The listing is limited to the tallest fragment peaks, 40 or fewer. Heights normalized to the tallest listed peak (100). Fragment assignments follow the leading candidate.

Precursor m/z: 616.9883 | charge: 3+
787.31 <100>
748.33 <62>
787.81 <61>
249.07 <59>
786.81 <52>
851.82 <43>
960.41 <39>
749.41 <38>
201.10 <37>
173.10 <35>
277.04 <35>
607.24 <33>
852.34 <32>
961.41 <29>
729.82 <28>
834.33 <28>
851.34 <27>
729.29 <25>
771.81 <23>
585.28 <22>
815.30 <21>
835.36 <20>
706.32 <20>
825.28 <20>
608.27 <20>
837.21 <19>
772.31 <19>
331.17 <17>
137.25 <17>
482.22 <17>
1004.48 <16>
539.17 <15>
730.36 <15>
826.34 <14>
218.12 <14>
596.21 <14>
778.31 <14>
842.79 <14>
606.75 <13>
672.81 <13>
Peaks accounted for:
mz,ion
787.31,y13(2+)
748.33,y6
249.07,a2
851.82,y14(2+)
960.41,y8
749.41,y6 iso1
277.04,b2
961.41,y8 iso1
585.28,y5
Suggested sequence: FEDLDIRPDYPLLSR (confidence 0.99)
Formula: C84H129N21O26
Share of listed intensity explained: 37%
Backbone bonds with an ion: 5 of 14
Observed mass: 1847.943 Da

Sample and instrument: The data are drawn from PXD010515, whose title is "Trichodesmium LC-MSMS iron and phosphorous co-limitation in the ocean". Organism: Trichodesmium erythraeum IMS101. Sample details: strain: IMS101. enzyme=trypsin. The peptides were measured on Orbitrap Fusion. Fragment masses are of low resolution, good to about 0.5 m/z.